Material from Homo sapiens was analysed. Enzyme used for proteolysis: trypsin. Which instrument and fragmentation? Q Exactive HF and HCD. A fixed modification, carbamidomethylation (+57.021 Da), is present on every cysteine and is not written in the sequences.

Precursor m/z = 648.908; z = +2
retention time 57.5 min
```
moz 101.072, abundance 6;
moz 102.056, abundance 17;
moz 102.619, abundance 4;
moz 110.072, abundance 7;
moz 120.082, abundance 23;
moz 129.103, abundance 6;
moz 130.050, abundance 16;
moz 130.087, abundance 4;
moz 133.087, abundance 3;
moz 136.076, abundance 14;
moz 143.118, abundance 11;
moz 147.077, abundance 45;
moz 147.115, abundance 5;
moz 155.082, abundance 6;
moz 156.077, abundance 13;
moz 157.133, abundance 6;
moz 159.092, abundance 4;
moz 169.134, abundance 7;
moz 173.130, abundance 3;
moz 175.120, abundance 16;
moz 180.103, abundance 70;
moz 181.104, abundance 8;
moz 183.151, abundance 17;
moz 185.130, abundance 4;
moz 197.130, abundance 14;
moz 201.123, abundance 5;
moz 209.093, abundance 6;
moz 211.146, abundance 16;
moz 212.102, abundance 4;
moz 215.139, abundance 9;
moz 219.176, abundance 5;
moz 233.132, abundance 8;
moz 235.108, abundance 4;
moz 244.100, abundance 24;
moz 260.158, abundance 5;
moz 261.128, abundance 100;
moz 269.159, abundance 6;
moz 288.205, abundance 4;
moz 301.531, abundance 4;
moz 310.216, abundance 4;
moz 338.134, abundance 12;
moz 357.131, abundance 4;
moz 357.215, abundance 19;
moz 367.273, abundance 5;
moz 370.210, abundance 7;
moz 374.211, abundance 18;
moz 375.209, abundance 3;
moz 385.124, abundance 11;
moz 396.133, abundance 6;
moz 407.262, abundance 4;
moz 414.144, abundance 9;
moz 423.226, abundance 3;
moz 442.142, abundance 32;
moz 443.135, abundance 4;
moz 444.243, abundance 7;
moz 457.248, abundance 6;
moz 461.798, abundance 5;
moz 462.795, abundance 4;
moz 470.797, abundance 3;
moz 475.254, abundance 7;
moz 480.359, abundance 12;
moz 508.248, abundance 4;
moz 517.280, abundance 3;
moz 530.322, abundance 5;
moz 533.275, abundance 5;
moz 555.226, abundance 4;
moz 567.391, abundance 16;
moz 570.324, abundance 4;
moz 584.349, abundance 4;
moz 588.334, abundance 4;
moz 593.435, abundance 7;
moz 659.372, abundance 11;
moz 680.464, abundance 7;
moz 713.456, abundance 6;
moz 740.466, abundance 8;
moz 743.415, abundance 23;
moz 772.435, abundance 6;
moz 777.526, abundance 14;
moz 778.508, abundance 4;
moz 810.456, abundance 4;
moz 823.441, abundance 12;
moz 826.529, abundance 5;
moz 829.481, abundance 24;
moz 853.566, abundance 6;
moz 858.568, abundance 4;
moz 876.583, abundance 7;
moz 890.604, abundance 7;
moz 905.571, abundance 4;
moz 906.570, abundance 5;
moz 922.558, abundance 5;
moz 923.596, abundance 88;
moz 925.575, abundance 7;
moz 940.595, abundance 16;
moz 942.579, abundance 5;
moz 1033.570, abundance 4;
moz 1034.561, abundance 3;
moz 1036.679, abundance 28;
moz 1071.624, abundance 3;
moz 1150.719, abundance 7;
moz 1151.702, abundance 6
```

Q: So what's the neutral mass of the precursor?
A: 1295.801 Da. Working: subtract the proton mass 1.00728 from the m/z, then multiply by 2.

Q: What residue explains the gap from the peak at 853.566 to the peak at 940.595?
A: The spacing comes out at 87.029. That corresponds to serine (S), residue mass 87.032.

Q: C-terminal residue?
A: It is glutamine (Q).

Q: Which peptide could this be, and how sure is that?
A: IM(+15.99)IPLK(+28.03)ISPLQ
Confidence: 0.90

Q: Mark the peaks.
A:
- y1, 147.08
- y2, 260.16
- y3, 357.22
- y4, 444.24
- y6, 713.46
- y7, 826.53
- y8, 923.60
- y9, 1036.68
- b2, 261.13
- b3, 374.21
- b5, 584.35
- b6, 740.47
- b7, 853.57
- b8, 940.60
- b8^2, 470.80
- b10, 1150.72
- y1-NH3, 130.05
- y8-H2O, 905.57
- y8-NH3, 906.57
- b2-CH4SO, 197.13
- b3-CH4SO, 310.22
- b8-H2O^2, 461.80
- a2, 233.13
- int. PLK(+28.03), 367.27
- int. IPLK(+28.03), 480.36
- int. PLK(+28.03)IS, 567.39
- imm Q, 101.07